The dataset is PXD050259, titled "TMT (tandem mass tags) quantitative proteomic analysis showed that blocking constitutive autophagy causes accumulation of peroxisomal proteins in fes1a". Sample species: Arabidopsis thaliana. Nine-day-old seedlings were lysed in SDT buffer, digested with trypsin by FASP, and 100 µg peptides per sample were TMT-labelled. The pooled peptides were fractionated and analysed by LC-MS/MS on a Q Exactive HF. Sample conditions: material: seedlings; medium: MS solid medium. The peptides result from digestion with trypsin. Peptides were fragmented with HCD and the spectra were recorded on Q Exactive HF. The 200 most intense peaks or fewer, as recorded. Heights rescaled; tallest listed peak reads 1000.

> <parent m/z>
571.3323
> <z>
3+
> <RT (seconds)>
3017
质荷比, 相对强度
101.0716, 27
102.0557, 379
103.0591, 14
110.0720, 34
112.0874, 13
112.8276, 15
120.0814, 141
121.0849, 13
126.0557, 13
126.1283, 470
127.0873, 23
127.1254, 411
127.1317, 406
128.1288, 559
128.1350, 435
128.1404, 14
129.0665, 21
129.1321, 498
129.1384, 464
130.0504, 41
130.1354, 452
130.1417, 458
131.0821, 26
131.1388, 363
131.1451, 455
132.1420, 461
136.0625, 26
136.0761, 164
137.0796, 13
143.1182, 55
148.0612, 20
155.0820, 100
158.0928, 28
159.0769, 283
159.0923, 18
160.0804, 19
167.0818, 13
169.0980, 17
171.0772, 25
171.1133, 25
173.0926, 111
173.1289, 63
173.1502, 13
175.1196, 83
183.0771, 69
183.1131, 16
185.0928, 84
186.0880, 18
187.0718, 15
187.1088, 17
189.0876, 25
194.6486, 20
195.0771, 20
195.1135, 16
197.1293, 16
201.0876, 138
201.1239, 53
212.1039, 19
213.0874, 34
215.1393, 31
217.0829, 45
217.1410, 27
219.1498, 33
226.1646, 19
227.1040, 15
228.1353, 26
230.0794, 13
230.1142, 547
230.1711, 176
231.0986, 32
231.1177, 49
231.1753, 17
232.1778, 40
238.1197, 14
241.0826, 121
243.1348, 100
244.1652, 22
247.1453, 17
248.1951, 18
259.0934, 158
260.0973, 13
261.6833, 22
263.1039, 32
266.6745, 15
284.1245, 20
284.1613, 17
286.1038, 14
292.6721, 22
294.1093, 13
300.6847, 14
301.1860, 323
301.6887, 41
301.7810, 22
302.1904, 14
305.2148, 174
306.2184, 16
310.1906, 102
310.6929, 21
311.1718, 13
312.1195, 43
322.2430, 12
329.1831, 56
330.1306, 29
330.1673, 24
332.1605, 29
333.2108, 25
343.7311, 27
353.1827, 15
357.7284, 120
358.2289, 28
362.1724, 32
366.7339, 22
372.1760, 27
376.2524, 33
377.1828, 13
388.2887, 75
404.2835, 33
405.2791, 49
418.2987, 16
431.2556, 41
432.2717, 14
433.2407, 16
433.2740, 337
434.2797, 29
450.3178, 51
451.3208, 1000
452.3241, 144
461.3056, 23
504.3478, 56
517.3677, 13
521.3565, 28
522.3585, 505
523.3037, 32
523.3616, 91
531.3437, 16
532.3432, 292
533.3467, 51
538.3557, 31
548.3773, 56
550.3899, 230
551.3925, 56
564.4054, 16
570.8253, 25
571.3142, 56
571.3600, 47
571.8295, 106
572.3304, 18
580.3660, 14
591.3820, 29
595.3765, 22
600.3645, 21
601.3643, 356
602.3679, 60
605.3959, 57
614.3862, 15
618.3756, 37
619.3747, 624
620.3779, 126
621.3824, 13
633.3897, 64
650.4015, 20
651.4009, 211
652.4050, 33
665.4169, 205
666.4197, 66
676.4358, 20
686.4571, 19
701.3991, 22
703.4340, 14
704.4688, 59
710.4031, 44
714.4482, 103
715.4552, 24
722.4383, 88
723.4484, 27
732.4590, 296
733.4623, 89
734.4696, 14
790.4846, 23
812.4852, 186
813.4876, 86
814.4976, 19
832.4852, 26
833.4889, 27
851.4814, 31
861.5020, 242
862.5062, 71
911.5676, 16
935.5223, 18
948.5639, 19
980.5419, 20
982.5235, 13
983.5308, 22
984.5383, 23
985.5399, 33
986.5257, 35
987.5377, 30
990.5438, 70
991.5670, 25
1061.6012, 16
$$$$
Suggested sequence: (+304.21)-QVSIEEAEAK(+304.21) - very likely, 90%
Chemical formula: C62[13C]14H128N14[15N]4O25
Monoisotopic mass: 1710.9649 Da
Precursor error: +5.9 ppm
Intensity explained: 68%
Backbone bonds with an ion: 9 of 9
Protein match: Ras-related protein RABH1b (RABH1B, O80501)
Residues: 131-140
Species: Arabidopsis thaliana
Order not shown by the fragments: none
Matched peaks:
101.0716,imm. Q
102.0557,imm. E
103.0591,imm. E isotope
126.1283,tag reporter
127.1254,tag reporter
127.1317,tag reporter
128.1288,tag reporter
128.1350,tag reporter
128.1404,tag reporter
129.1321,tag reporter
129.1384,tag reporter
130.1354,tag reporter
130.1417,tag reporter
131.1388,tag reporter
131.1451,tag reporter
132.1420,tag reporter
169.0980,int(VS-H2O)
173.0926,int(EA-CO)
173.1289,int(SI-CO)
183.0771,int(EA-H2O)
183.1131,int(SI-H2O)
187.1088,int(VS)
201.0876,int(EA)
201.1239,int(SI)
215.1393,int(IE-CO)
226.1646,y1(2+)
231.0986,int(EE-CO)
241.0826,int(EE-H2O)
243.1348,int(IE)
259.0934,int(EE)
260.0973,int(EE) isotope
261.6833,y2(2+)
305.2148,whole tag
306.2184,whole tag isotope
312.1195,int(EEA-H2O)
330.1306,int(EEA)
330.1673,int(SIE)
372.1760,int(IEE)
405.2791,a1
433.2740,b1
434.2797,b1 isotope
451.3208,y1
452.3241,y1 isotope
504.3478,a2
522.3585,y2
523.3616,y2 isotope
532.3432,b2
533.3467,b2 isotope
591.3820,a3
601.3643,b3-H2O
602.3679,b3-H2O isotope
619.3747,b3
620.3779,b3 isotope
621.3824,b3 2nd isotope
633.3897,y3-H2O
651.4009,y3
652.4050,y3 isotope
704.4688,a4
714.4482,b4-H2O
715.4552,b4-H2O isotope
722.4383,y4
723.4484,y4 isotope
732.4590,b4
733.4623,b4 isotope
734.4696,b4 2nd isotope
851.4814,y5
861.5020,b5
862.5062,b5 isotope
990.5438,b6